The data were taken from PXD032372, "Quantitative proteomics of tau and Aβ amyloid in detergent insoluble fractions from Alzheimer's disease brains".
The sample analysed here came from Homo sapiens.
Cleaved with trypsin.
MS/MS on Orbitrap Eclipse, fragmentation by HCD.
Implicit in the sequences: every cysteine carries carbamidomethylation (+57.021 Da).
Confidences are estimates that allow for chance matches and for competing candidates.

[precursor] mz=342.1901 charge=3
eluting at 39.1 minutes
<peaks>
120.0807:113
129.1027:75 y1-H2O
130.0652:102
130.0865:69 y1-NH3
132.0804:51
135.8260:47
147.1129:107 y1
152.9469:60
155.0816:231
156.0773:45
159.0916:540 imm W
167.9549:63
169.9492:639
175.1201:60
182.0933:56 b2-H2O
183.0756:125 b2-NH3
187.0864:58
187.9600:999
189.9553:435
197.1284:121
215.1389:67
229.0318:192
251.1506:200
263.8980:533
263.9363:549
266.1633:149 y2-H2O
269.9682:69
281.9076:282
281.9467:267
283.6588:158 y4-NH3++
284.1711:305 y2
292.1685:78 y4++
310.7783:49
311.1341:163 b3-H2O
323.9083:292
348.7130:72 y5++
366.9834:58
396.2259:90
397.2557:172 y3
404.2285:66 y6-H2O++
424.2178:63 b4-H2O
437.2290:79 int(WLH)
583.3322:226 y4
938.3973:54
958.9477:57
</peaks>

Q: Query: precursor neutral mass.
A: Take the m/z, subtract 1.00728, multiply what remains by 3, and you get 1023.548 Da.

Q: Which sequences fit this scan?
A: QAEIWLHK (0.99)

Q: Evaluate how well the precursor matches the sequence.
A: The expected m/z is 342.1907, making the error -1.7 ppm.